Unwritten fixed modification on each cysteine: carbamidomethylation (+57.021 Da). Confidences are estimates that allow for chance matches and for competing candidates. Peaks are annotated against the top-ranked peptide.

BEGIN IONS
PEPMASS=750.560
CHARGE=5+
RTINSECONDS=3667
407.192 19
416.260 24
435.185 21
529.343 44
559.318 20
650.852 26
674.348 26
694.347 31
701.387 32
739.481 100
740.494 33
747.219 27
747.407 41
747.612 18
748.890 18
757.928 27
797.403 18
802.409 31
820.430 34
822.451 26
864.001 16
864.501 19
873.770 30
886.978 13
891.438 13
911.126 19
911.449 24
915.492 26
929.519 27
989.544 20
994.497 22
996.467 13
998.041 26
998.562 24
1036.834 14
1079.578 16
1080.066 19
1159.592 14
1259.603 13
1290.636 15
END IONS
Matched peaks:
ion	m/z
internal PPPD	407.192
y_3	416.260
y_4	529.343
y_6	739.481
y_15++	864.001
y_15++ isotope	864.501
y_22+++	873.770
y_16++	929.519
y_17++	998.041
y_18++	1079.578
y_19++	1159.592
Proposed sequence: GMPAHFSDSAQTEACYHMLSRPQPPPDPLLLQR isolated at M+1
Posterior probability: 85%
Modified residues: only the fixed ones
Formula: C163H251N47O49S3
Monoisotopic mass: 3746.7756 Da
Bond coverage: 9 of 32
Protein's organism: Homo sapiens
Order not fixed by the main ion series: G1-Q11, T12-A14, L19-D27, P28-L29, L31-R33

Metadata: Taxonomy: Homo sapiens. The sample: clinical group: rheumatoid arthritis; material: CD14+ monocytes; method: LC-MS/MS Q Exactive. The digest was prepared with trypsin. Fragmentation used: HCD.